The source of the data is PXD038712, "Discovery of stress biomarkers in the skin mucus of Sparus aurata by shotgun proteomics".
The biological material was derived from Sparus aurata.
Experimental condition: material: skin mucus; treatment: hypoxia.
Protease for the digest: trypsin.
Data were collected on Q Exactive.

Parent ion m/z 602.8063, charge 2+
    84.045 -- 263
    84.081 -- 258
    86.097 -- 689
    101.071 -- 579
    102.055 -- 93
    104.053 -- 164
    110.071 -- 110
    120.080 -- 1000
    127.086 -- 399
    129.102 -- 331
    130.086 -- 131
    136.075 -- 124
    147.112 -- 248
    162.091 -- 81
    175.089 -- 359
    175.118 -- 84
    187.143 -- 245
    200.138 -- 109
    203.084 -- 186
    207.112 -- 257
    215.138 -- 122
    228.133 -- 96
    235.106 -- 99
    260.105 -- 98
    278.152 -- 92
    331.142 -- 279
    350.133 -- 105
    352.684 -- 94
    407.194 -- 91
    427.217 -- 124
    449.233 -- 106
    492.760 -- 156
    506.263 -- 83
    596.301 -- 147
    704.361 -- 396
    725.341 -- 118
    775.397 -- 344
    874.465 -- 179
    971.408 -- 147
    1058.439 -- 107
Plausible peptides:
1) AMQVAPTVEMK	almost certain
Modifications: none
Molecular formula: C51H89N13O16S2
Monoisotopic mass: 1203.5992 Da
Precursor error: -0.9 ppm
Explained intensity: 51%
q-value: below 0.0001
Source protein: peptidylprolyl isomerase (PPWD1, A0A671WNU3)
Residues whose order the peaks leave open: A1-M2, P6-T7
Identified fragments: 84.045 [immonium E-H2O]; 84.081 [immonium K-NH3]; 101.071 [immonium Q]; 102.055 [immonium E]; 104.053 [immonium M]; 129.102 [y1-H2O]; 130.086 [y1-NH3]; 147.112 [y1]; 175.089 [a2]; 203.084 [b2]; 278.152 [y2]; 331.142 [b3]; 352.684 [y6^2]; 407.194 [y3]; 427.217 [PTVE internal]; 492.760 [y9-H2O^2]; 506.263 [y4]; 704.361 [y6]; 775.397 [y7]; 874.465 [y8]